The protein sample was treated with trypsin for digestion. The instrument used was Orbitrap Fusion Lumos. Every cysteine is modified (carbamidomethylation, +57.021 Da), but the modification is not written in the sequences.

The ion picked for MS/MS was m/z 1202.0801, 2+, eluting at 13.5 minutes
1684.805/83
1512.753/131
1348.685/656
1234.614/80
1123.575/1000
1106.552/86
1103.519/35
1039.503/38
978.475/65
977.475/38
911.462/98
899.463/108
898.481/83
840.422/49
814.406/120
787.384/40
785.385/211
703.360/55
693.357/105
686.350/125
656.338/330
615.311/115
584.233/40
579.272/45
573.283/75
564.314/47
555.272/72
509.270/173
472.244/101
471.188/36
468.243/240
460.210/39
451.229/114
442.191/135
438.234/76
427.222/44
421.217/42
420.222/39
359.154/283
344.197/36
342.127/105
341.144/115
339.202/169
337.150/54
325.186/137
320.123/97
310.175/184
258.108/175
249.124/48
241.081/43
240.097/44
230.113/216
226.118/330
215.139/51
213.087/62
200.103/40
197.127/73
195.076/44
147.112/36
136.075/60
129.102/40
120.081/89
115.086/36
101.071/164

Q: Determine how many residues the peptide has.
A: Number of residues: 20.

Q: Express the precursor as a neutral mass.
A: 2402.146 Da, the result of (m/z minus 1.00728) times 2.

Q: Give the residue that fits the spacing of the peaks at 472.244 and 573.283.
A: Here the gap is 101.039, a match for threonine (T) with its residue mass of 101.048.

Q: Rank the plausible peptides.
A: {"ITQETFGDYPQPQLEFAQYK": "99%"}

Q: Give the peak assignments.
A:
147.112,y1
310.175,y2
438.234,y3
509.270,y4
656.338,y5
785.385,y6
1123.575,y9
1348.685,y11
215.139,b2
472.244,b4
573.283,b5
129.102,y1-H2O
420.222,y3-H2O
1106.552,y9-NH3
1234.614,y10-NH3
197.127,b2-H2O
325.186,b3-H2O
555.272,b5-H2O
200.103,internal AQ
226.118,internal PQ
230.113,internal TQ
240.097,internal QE-H2O
249.124,internal TF
258.108,internal QE
320.123,internal FGD
339.202,internal PQL
341.144,internal TQE-H2O
359.154,internal TQE
451.229,internal PQPQ
468.243,internal PQLE
564.314,internal PQPQL
615.311,internal PQLEF
686.350,internal PQLEFA
693.357,internal PQPQLE
101.071,imm. Q
120.081,imm. F
136.075,imm. Y

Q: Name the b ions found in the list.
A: b2, b4 and b5.

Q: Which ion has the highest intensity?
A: m/z 1123.575 represents y9, namely the last 9 residues (PQLEFAQYK), charge 1+.